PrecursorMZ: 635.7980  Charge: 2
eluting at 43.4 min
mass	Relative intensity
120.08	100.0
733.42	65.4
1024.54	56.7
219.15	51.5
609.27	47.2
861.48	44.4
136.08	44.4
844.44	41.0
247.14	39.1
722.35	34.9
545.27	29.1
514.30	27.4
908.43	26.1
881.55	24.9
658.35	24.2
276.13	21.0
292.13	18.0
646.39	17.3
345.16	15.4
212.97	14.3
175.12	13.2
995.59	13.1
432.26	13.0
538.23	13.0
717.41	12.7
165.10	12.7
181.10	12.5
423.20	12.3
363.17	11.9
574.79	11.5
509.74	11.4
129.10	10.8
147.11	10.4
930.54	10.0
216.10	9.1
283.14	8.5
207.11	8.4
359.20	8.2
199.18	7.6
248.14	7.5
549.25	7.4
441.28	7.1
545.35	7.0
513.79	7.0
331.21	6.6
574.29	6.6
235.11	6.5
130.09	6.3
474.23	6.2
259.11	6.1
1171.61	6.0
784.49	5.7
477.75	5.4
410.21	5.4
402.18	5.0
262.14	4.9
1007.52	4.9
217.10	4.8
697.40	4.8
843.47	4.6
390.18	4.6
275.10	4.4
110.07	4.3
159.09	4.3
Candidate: FSQWIADTM[Oxidation]R
How sure: 99%
Monoisotopic mass: 1269.5812 Da; Share of listed intensity explained: 39%; Observed mass: 1269.581 Da; Peptide ends: one end was not made by the enzyme; Order not fixed by the main ion series: F1-S2, T8-M9
Interpreted peaks:
m/z 120.08: immonium F
m/z 159.09: immonium W
m/z 175.12: y1
m/z 207.11: a2
m/z 217.10: b2-H2O
m/z 235.11: b2
m/z 345.16: b3-H2O
m/z 359.20: y3-CH4SO
m/z 363.17: b3
m/z 402.18: internal SQW
m/z 423.20: y3
m/z 474.23: y4-CH4SO
m/z 509.74: y8-H2O++
m/z 538.23: y4
m/z 545.27: y5-CH4SO
m/z 549.25: b4
m/z 609.27: y5
m/z 658.35: y6-CH4SO
m/z 722.35: y6
m/z 844.44: y7-CH4SO
m/z 908.43: y7

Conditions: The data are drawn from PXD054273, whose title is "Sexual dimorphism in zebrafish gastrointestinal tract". Taxon: Danio rerio. Sample details: material: gastrointestinal tract. The proteins underwent trypsin digestion. Run on Q Exactive HF, fragmented with HCD.